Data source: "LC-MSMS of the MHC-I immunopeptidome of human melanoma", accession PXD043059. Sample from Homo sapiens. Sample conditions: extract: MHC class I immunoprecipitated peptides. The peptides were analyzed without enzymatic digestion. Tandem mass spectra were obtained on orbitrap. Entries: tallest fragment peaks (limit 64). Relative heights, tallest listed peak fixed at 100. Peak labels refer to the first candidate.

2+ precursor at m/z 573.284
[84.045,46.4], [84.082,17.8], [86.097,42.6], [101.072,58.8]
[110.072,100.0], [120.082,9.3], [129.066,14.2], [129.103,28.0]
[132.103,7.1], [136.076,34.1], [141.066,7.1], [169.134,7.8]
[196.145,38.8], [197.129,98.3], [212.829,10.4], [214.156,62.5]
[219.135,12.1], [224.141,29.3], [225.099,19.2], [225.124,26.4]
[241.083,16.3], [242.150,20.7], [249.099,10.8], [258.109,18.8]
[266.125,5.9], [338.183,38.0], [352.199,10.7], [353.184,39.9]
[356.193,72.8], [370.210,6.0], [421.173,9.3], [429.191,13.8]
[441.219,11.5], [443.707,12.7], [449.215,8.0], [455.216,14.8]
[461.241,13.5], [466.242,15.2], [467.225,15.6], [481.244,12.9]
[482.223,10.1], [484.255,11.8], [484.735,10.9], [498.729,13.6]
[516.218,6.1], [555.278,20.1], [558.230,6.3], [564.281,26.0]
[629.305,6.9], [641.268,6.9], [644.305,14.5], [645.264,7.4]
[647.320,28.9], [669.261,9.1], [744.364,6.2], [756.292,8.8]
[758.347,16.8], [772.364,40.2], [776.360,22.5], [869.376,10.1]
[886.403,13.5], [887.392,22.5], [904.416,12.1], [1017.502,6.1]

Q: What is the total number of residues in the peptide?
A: Residue count: 9.

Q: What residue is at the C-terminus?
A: Leucine or isoleucine [L/I].

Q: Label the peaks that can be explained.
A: [(132.103, "y1 +L"), (219.135, "y2 +S"), (356.193, "y3 +H"), (484.255, "y4 +Q"), (647.320, "y5 +Y"), (776.360, "y6 +E"), (904.416, "y7 +Q"), (1017.502, "y8 +L"), (242.150, "b2 +QL"), (370.210, "b3 +Q"), (338.183, "y3-H2O"), (466.242, "y4-H2O"), (467.225, "y4-NH3"), (629.305, "y5-H2O"), (758.347, "y6-H2O"), (886.403, "y7-H2O"), (887.392, "y7-NH3"), (443.707, "y7-H2O++"), (224.141, "b2-H2O"), (225.124, "b2-NH3"), (352.199, "b3-H2O"), (353.184, "b3-NH3"), (481.244, "b4-H2O"), (482.223, "b4-NH3"), (644.305, "b5-H2O"), (772.364, "b6-H2O"), (455.216, "b7-H2O++"), (498.729, "b8-H2O++"), (101.072, "a1"), (214.156, "a2"), (564.281, "p-H2O++"), (225.099, "int HS"), (258.109, "int QE"), (266.125, "int QH"), (421.173, "int QEY"), (429.191, "int YQH"), (516.218, "int YQHS"), (558.230, "int EYQH"), (84.045, "immonium E-H2O"), (86.097, "immonium L/I"), (110.072, "immonium H"), (136.076, "immonium Y")]

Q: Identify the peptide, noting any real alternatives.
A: QLQEYQHSL, probability 99%